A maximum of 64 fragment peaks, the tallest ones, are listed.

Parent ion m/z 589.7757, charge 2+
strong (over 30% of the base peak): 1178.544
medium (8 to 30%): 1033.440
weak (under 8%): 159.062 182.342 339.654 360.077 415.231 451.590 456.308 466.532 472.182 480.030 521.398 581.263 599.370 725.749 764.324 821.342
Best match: GREEYEGPNK 0.60
Precursor neutral mass: 1177.537 Da
Fragment ions: 1178.544 p; 821.342 b7; 415.231 y4; 764.324 b6; 581.263 p-NH3++

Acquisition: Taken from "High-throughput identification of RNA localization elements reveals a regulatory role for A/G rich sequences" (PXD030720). The sample material stems from Mus musculus. Sample conditions: material: RNA pull-down eluate from differentiated neuronal cell lysate; extract: desthiobiotinylated RNA affinity purification. Proteolysis was carried out with trypsin. For these measurements the instrument was Q Exactive HF. Peaks come from MaxQuant's processed lists, in which most multiply charged fragments are given as 1+.